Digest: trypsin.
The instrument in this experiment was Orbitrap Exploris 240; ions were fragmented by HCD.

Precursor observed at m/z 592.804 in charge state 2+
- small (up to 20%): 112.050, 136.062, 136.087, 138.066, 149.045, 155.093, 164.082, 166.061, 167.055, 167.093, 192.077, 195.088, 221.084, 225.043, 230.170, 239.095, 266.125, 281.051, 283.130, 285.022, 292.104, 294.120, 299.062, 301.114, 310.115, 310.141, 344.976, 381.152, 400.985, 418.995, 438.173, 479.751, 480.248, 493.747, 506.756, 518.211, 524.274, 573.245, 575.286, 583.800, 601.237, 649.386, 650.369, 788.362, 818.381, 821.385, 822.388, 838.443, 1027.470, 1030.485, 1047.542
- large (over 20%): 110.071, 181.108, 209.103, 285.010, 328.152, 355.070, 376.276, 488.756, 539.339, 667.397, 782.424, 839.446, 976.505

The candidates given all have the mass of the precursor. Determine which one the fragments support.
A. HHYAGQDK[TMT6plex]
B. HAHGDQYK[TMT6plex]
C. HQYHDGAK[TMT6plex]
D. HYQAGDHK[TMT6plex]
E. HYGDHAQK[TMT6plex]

Choice B (HAHGDQYK[TMT6plex]).

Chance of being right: 0.99
Ion assignments:
y1: 376.276
y2: 539.339
y3: 667.397
y4: 782.424
y5: 839.446
y6: 976.505
y6++: 488.756
y7: 1047.542
y7++: 524.274
b2: 209.103
b5: 518.211
y3-H2O: 649.386
y3-NH3: 650.369
y6-H2O++: 479.751
b3-H2O: 328.152
a2: 181.108
precursor-H2O++: 583.800
int(HG-CO): 167.093
int(HG): 195.088
int(AHG): 266.125
int(GDQ): 301.114
int(HGD): 310.115
int(AHGD): 381.152
int(HGDQ): 438.173
immonium H: 110.071
tag ion: 230.170
y6-H2O++ M+1: 480.248